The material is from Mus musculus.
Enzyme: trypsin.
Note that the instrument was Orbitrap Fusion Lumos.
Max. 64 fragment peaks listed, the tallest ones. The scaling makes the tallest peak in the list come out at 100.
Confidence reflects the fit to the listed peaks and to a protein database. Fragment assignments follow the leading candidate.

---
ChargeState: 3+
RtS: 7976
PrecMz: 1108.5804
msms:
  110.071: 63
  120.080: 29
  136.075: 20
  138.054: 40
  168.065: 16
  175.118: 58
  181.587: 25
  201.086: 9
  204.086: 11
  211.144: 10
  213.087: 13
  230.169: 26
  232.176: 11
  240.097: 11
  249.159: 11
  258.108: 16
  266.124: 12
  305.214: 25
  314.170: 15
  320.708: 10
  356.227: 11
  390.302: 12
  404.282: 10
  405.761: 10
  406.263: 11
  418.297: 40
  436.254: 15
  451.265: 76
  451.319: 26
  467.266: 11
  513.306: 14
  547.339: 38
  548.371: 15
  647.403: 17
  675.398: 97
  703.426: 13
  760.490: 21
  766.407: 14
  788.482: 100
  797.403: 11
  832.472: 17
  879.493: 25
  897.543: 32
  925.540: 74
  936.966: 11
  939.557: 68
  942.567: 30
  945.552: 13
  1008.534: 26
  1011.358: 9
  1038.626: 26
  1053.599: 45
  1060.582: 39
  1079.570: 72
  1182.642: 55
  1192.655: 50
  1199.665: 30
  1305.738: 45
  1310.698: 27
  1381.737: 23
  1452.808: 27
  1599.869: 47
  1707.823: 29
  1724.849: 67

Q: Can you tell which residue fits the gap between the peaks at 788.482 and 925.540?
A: That is a gap of 137.058, so it matches histidine (H) (residue mass 137.059).

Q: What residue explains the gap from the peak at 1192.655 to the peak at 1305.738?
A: Peak-to-peak difference 113.083; matches leucine or isoleucine (L/I), residue mass 113.084.

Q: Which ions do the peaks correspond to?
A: [(788.482, "b_4"), (675.398, "b_3"), (451.265, "y_3"), (925.540, "b_5"), (1079.570, "y_9"), (1724.849, "b_12"), (110.071, "imm H"), (175.118, "y_1"), (1182.642, "b_7"), (1192.655, "y_10"), (1599.869, "y_13"), (1053.599, "b_6"), (1305.738, "y_11"), (418.297, "b_1"), (547.339, "b_2"), (897.543, "a_5"), (120.080, "imm F"), (1707.823, "b_12-NH3"), (1452.808, "y_12"), (1310.698, "b_8"), (1008.534, "y_8"), (305.214, "intact tag"), (879.493, "y_7"), (1381.737, "b_9"), (760.490, "a_4"), (136.075, "imm Y"), (647.403, "a_3"), (258.108, "int(EQ)"), (314.170, "int(LAE)"), (766.407, "y_6"), (266.124, "int(HQ)"), (390.302, "a_1"), (240.097, "int(EQ-H2O)"), (201.086, "int(AE)")]

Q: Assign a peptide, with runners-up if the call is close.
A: [+304.2071]-IEQLHQEQANNDFFLLAELLSDYIR
Confidence: confident

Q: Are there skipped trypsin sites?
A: No, none.

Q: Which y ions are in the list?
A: y1, y3, y6, y7, y8, y9, y10, y11, y12 and y13.

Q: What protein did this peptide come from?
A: Sorting nexin-1 (Snx1, Q3TI63), residues 377 to 401.

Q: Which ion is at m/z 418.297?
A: m/z 418.297 is due to b_1, that is, the first residue (I), charge 1+.